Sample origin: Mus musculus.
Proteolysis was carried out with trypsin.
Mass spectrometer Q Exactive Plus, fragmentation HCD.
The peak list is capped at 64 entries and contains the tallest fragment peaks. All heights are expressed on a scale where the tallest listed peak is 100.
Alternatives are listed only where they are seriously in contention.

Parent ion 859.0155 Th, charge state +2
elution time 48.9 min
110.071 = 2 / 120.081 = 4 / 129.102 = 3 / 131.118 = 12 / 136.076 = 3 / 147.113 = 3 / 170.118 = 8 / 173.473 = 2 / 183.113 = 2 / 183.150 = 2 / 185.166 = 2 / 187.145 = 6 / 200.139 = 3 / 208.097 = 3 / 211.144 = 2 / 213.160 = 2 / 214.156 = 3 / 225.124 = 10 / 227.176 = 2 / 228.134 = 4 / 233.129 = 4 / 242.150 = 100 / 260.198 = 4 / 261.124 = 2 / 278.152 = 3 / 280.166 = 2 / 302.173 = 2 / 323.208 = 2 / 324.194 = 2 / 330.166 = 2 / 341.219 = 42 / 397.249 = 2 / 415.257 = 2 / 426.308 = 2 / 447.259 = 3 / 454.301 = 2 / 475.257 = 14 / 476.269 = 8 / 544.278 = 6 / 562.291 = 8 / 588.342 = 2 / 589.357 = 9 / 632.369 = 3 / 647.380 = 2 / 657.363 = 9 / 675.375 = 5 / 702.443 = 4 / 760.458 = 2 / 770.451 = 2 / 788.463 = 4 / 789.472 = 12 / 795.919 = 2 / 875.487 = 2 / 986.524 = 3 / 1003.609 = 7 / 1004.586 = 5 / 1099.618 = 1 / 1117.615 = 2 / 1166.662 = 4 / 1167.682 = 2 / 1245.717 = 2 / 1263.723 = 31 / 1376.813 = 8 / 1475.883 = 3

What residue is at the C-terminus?
Lysine (K).

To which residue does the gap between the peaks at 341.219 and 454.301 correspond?
Difference 113.082, in line with leucine or isoleucine (L/I) (residue mass 113.084).

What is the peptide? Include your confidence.
IQVLPYK[+86.0368]SILSELK
Conf.: very likely, 90%
Could also be: none

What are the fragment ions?
147.11  y1
260.20  y2
476.27  y4
589.36  y5
702.44  y6
789.47  y7
1003.61  y8
1166.66  y9
1263.72  y10
632.37  y10^2
1376.81  y11
1475.88  y12
242.15  b2
341.22  b3
454.30  b4
129.10  y1-H2O
1245.72  y10-H2O
225.12  b2-NH3
323.21  b3-H2O
324.19  b3-NH3
214.16  a2
426.31  a4
183.15  internal-LP-CO
185.17  internal-VL-CO
200.14  internal-QV-CO
211.14  internal-LP
213.16  internal-VL
227.18  internal-IL
228.13  internal-QV
233.13  internal-PY-CO
261.12  internal-PY
302.17  internal-K[+86.0368]S
330.17  internal-LSE
415.26  internal-K[+86.0368]SI
475.26  internal-PYK[+86.0368]
562.29  internal-PYK[+86.0368]S
588.34  internal-LPYK[+86.0368]
675.38  internal-PYK[+86.0368]SI
788.46  internal-PYK[+86.0368]SIL
136.08  Y immonium

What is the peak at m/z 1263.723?
The ion observed at m/z 1263.723 is y10. It represents the last 10 residues (PYKSILSELK), charge 1+.

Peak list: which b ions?
b2, b3 and b4.